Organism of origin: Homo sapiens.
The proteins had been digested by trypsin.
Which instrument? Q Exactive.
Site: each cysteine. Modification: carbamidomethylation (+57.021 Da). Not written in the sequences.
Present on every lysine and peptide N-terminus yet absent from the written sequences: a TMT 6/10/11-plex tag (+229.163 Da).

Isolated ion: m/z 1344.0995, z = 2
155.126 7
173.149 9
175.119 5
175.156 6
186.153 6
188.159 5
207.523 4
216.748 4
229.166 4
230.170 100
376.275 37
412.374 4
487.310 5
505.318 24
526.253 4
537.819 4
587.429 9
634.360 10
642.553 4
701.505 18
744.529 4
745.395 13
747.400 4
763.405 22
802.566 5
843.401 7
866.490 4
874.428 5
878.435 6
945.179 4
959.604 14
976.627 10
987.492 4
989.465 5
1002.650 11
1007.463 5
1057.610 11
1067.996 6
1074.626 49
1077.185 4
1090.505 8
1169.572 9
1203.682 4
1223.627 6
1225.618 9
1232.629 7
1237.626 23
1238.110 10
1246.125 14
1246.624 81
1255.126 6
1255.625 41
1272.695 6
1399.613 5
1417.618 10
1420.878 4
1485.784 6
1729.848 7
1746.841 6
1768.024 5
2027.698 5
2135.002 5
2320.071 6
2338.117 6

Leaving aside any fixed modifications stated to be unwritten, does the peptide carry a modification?
Yes, the peptide bears phosphorylation on S7 and phosphorylation on T9.

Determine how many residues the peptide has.
Length: 15 residues.

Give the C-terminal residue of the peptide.
Lysine (K)

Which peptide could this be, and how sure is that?
1. KRSEDES(ph)ET(ph)EDEEEK: high

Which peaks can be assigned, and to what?
230.170 (whole tag), 1074.626 (b5), 376.275 (y1), 505.318 (y2), 763.405 (y4), 959.604 (b4), 745.395 (y4-H2O), 1057.610 (b5-NH3), 634.360 (y3), 587.429 (b1), 1090.505 (y7-H3PO4), 1272.695 (b7-H3PO4), 878.435 (y5), 989.465 (y6-H2O), 802.566 (a3), 1007.463 (y6), 487.310 (y2-H2O), 1203.682 (b6)

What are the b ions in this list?
b1, b4, b5 and b6.

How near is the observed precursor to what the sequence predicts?
The theoretical value, m/z 1344.1007, yields a relative error of -0.9 ppm.

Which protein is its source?
DNA replication licensing factor MCM3 (MCM3, P25205), residues 666 to 680.

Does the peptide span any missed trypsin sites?
It contains 2, located after K1 and R2.